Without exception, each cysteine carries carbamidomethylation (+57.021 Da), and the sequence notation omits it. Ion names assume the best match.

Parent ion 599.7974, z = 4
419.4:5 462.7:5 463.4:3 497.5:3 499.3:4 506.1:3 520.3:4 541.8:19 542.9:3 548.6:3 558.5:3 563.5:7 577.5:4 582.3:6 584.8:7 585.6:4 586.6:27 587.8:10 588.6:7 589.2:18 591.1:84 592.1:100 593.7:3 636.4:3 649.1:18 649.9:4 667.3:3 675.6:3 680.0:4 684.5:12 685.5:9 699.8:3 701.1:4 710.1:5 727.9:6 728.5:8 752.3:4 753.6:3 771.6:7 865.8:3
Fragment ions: 499.3 is b5, 541.8 is b12-18(2+), 592.1 is y13(2+), 649.1 is y14(2+), 667.3 is b7, 684.5 is y15(2+), 771.6 is y17(2+)
Ranked matches: {"RAAAEPASTSSANGSGPGGAAAERPR": "fairly high, 90%"}
Molecular formula: C95H158N36O37; Calculated monoisotopic mass: 2395.1589 Da

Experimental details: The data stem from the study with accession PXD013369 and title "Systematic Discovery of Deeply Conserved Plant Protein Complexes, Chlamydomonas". Sample source (organism): Chlamydomonas reinhardtii. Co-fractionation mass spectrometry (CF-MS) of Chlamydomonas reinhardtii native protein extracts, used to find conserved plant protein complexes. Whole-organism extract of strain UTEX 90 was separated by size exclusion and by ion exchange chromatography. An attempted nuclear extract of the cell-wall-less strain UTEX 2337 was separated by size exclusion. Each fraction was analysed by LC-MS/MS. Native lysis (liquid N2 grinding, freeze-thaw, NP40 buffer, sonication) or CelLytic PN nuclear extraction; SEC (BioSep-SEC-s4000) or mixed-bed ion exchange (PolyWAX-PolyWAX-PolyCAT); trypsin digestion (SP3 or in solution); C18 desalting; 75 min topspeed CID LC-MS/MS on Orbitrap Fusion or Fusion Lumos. Conditions of this sample: run type: fraction series; strain: UTEX 2337 (cell wall-less); material: whole cells; extract: nuclear extract (CelLytic PN kit); method: size exclusion fractionation (BioSep-SEC-s4000), Orbitrap Fusion; fraction: 34. Digestion: trypsin. Fragment tolerance: 0.5 m/z.